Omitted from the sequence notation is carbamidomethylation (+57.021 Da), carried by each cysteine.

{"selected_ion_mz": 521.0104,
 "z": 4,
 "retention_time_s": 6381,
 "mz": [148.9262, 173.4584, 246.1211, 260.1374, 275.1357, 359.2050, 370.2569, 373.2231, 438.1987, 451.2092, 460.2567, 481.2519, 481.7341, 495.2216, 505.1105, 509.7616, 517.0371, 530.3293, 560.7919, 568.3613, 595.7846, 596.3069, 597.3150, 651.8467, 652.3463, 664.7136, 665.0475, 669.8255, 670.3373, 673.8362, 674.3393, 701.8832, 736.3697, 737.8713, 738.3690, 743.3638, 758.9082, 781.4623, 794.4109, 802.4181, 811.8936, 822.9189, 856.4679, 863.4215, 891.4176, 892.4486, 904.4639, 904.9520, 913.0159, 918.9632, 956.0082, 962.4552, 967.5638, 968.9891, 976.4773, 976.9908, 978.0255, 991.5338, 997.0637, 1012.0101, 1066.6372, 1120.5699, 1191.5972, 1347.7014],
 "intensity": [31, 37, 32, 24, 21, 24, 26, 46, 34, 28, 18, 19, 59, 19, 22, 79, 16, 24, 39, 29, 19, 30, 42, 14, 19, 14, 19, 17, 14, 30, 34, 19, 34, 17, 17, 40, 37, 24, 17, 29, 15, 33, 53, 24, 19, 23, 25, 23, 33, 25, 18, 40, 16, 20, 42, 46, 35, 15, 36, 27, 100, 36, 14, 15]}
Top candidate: EQYGIQRVEAM[+15.9949]FHTLDK (confidence 99%)
Theoretical neutral mass: 2080.0048 Da; Precursor mass error: +3.7 ppm; Cleavages seen: 15 of 16; Precursor neutral mass: 2080.012 Da; Order not fixed by the main ion series: E1-Q2
Matched peaks: 481.73 is z8^2+ | 597.32 is z5 | 976.48 is c16^2+ | 743.36 is c12^2+ | 962.46 is z8 | 560.79 is c9^2+ | 1120.57 is c9 | 736.37 is c6 | 438.20 is c3 | 674.34 is z11^2+ M+1 | 822.92 is z14^2+ | 246.12 is z2 | 596.31 is c10^2+ | 673.84 is z11^2+ | 918.96 is c15^2+ | 904.46 is z15^2+ | 359.21 is z3 | 275.14 is c2 | 595.78 is z10^2+ | 891.42 is z7 | 495.22 is c4 | 460.26 is z4 | 669.83 is c11^2+ | 738.37 is z12^2+ M+1 | 794.41 is z13^2+ | 737.87 is z12^2+ | 991.53 is c8 | 811.89 is c13^2+ | 1191.60 is c10

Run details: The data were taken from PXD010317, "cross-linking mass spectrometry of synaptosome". Sampled organism(s): Mus musculus. The sample: run type: fraction series; strain: C57BL/6; material: cerebellum; extract: synaptosome fraction; treatment: DSSO cross-linking; fraction: SCX fraction 19. Digestion protease: trypsin. Spectra were acquired by ETD fragmentation; the instrument was LTQ Orbitrap Elite.